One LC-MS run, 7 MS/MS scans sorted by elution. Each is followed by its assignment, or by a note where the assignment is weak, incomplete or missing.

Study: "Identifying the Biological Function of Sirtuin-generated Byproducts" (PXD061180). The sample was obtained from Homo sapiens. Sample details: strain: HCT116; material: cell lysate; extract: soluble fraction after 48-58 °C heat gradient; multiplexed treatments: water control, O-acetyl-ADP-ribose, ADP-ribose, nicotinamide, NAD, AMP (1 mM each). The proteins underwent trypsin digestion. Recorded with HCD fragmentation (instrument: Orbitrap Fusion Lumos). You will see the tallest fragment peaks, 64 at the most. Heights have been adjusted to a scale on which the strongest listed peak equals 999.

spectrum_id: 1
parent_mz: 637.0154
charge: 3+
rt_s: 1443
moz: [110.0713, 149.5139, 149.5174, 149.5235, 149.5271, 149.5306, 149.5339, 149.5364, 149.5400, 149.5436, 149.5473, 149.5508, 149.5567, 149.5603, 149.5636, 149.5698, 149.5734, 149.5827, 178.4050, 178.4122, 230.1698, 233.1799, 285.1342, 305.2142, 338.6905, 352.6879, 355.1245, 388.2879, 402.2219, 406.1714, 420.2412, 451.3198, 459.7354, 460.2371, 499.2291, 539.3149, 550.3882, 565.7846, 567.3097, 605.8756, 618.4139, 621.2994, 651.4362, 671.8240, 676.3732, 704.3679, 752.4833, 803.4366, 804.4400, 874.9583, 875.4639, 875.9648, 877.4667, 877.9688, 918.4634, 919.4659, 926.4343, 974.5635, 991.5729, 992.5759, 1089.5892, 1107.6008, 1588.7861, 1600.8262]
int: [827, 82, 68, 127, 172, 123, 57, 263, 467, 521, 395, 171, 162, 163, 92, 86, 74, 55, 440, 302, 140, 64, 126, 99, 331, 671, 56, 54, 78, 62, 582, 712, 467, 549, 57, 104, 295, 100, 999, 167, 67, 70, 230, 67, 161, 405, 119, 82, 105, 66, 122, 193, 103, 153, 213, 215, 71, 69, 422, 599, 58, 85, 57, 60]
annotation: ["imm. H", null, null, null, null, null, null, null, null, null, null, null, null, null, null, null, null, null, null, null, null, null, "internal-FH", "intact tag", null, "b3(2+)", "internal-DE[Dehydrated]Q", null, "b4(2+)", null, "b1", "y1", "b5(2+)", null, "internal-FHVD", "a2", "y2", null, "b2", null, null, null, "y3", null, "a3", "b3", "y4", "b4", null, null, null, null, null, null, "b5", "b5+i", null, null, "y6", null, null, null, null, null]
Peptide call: [TMTpro]-DFHVDE[Dehydrated]QTTVK[TMTpro]
Probability: 0.85
From protein: Alpha-1-antiproteinase (SERPINA1, P34955)
Position in protein: 229-239

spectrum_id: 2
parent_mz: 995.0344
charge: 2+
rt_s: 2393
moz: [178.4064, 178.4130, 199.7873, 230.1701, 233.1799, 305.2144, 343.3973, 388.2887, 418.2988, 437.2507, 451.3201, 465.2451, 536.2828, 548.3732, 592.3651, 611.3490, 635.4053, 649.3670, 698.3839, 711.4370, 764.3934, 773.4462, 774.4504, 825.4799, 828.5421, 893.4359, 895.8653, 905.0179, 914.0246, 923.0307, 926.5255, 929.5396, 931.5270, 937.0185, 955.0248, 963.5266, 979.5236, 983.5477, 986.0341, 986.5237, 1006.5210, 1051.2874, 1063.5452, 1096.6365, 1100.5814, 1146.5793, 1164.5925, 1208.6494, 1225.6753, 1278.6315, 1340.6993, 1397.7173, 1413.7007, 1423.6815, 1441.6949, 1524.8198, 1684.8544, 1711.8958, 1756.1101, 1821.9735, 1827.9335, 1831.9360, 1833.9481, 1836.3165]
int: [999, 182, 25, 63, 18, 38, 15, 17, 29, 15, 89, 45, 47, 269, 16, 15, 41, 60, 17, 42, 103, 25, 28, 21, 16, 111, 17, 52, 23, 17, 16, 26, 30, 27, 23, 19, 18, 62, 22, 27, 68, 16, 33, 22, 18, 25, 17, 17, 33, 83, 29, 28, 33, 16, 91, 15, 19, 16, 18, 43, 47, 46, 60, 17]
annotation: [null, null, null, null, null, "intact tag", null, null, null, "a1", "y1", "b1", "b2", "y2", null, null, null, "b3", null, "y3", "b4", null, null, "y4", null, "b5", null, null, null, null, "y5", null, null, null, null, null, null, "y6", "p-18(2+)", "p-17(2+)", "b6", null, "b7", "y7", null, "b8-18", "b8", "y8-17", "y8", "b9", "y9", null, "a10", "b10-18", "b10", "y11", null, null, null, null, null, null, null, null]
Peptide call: [TMTpro]-C[Carbamidomethyl]AIDELGTNYPK[TMTpro]
Probability: 0.99
From protein: SAP30-binding protein (SAP30BP, Q9UHR5)
Position in protein: 172-183

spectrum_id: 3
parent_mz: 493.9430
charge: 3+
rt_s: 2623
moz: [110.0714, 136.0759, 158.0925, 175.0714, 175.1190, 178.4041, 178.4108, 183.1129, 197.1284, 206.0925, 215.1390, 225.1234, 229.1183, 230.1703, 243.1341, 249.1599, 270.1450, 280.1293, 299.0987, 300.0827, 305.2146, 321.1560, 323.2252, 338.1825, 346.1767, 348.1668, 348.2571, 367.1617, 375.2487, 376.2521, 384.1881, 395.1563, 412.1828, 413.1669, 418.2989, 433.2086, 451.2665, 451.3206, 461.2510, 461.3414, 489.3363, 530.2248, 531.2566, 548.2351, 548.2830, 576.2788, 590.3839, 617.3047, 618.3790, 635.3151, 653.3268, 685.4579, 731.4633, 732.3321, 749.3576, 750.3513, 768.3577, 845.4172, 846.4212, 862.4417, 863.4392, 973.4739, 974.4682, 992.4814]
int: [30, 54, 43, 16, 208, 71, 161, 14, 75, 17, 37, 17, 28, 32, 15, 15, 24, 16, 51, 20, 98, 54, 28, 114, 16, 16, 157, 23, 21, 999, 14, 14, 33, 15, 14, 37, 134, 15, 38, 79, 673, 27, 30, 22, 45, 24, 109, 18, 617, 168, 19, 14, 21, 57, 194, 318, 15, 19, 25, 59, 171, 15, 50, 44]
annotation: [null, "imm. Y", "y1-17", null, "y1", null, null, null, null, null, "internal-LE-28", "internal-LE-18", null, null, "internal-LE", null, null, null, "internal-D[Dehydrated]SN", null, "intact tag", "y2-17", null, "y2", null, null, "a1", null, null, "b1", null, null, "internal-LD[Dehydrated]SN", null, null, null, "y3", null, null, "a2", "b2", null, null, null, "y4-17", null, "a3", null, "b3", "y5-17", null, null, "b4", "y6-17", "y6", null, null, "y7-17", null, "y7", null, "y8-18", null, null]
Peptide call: [TMTpro]-ALELD[Dehydrated]SNLYR
Probability: 0.55
Alternatives: [TMTpro]-ALELDS[Dehydrated]NLYR (prob. 0.35)
From protein: Myosin-9 (MYH9, P35579)
Position in protein: 746-755

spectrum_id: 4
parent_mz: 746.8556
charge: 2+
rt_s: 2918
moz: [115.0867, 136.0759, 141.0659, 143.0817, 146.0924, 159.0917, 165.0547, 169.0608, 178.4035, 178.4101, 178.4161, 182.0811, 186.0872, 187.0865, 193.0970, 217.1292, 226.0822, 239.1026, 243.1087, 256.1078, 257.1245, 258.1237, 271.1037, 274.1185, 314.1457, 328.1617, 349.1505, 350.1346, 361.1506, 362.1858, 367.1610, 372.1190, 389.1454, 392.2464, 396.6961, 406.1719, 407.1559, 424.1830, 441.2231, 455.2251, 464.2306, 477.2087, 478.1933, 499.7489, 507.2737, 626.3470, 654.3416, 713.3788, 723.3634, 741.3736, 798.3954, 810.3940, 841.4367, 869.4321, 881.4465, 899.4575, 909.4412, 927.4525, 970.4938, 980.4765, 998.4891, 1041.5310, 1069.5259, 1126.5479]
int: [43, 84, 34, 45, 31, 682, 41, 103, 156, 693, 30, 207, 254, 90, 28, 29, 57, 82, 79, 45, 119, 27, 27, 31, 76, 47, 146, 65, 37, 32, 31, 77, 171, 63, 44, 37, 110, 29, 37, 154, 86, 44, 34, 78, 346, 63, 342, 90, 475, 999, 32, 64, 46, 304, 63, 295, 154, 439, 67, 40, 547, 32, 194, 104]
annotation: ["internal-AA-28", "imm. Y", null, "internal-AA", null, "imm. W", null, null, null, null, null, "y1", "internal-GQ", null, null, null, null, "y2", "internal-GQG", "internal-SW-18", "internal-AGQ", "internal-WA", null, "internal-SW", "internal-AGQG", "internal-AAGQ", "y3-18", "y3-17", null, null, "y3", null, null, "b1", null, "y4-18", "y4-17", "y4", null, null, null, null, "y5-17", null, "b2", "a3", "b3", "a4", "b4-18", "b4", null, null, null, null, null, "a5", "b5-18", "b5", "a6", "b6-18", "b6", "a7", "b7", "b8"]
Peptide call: [TMTpro]-SDFSWAAGQGY
Probability: 0.99
From protein: Integrin alpha-5 (ITGA5, P08648)
Position in protein: 194-204

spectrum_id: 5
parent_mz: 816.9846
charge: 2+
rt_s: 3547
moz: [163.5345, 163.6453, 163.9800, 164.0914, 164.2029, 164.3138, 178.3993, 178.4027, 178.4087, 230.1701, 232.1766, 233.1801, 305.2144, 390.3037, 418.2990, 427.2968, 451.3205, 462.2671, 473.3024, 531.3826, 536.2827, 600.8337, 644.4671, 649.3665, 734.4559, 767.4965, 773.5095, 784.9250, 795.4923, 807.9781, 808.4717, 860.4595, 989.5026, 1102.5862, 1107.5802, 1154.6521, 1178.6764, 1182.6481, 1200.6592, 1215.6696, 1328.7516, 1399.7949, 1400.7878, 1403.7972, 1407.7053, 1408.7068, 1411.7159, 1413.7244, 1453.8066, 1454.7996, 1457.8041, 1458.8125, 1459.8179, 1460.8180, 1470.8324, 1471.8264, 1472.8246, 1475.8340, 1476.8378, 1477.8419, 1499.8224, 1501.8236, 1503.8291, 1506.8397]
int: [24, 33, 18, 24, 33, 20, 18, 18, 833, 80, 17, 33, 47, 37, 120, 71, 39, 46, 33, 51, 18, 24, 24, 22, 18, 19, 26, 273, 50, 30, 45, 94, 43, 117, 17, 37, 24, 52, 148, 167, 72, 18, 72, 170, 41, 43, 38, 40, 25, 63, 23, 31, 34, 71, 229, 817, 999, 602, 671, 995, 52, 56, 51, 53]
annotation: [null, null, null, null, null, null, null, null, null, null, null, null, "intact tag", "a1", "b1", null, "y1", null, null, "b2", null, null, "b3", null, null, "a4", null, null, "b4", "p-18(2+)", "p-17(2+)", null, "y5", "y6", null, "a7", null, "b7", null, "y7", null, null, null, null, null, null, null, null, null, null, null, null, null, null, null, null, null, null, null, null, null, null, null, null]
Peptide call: [TMTpro]-LILEQMQK[TMTpro] with a sodium ion in place of a proton (+21.982 Da); the site is not settled
Probability: 0.40

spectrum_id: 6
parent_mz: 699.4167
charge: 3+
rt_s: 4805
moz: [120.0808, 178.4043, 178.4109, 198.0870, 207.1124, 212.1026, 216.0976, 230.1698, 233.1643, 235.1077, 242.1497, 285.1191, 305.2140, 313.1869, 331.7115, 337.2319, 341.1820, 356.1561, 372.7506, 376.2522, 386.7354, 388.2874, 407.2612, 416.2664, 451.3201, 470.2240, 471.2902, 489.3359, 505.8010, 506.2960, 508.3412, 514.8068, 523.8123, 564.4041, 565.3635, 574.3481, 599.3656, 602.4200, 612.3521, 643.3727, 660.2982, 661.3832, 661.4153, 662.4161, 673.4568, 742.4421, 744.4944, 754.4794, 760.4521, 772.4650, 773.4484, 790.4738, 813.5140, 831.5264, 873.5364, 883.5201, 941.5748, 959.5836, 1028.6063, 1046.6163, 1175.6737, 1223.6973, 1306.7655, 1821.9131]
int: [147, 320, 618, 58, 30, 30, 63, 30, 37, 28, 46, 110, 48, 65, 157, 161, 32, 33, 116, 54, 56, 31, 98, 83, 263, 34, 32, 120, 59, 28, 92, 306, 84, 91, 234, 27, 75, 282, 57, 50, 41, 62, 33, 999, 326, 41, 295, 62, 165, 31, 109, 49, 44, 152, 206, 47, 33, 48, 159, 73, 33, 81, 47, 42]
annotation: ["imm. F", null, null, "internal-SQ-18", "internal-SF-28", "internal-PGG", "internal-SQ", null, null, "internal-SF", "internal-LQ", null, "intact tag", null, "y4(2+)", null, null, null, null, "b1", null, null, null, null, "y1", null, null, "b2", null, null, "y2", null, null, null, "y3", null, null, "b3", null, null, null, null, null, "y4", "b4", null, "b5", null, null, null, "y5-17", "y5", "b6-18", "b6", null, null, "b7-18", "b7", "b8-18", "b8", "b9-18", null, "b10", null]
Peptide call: [TMTpro]-ALIAASQSFLQPGGK[TMTpro]
Probability: 0.99
From protein: Talin-1 (TLN1, Q9Y490)
Position in protein: 985-999

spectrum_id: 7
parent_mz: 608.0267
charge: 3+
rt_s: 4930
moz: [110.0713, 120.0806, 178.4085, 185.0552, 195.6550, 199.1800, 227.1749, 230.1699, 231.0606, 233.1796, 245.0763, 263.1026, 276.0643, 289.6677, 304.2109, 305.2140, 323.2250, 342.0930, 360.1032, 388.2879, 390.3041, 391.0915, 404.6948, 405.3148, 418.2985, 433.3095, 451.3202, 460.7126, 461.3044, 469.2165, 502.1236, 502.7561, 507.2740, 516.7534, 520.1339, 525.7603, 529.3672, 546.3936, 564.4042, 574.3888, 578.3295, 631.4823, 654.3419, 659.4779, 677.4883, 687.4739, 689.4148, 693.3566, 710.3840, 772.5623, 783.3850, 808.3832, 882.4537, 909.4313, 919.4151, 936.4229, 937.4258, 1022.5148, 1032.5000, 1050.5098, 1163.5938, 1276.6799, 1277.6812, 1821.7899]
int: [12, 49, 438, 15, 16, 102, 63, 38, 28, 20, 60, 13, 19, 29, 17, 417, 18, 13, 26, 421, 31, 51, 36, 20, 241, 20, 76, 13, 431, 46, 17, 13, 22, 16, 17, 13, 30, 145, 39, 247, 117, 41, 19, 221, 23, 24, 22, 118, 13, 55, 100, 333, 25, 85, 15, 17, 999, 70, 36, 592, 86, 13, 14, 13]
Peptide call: no confident match